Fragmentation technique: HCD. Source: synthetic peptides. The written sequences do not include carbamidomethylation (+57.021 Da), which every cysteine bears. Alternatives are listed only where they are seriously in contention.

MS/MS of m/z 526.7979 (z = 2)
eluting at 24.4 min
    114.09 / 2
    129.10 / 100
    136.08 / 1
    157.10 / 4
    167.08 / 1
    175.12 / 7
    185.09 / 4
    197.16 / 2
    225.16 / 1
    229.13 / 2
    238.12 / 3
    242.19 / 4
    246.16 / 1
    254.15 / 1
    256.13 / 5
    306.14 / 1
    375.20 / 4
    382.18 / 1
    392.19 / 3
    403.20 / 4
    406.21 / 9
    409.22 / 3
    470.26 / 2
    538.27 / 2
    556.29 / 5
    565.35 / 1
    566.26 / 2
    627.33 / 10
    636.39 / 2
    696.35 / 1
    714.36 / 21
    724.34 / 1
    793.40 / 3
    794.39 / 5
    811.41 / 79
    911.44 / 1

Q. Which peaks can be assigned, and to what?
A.
  175.12 y1 +R
  246.16 y2 +A
  409.22 y3 +Y
  556.29 y4 +F
  627.33 y5 +A
  714.36 y6 +S
  811.41 y7 +P
  406.21 y7(2+)
  470.26 y8(2+) +K
  242.19 b2 +IK
  229.13 y2-17
  392.19 y3-17
  696.35 y6-18
  793.40 y7-18
  794.39 y7-17
  225.16 b2-17
  157.10 internal-PS-28
  167.08 internal-PS-18
  185.09 internal-PS
  238.12 internal-PSA-18
  256.13 internal-PSA
  306.14 internal-SAF
  382.18 internal-AFY
  403.20 internal-PSAF
  566.26 internal-PSAFY
  136.08 Imm-Y

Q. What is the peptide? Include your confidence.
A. IKPSAFYAR
Estimated confidence: 99%

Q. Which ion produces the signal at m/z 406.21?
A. It is y7(2+) at m/z 406.21: the last 7 residues (PSAFYAR), charge 2+.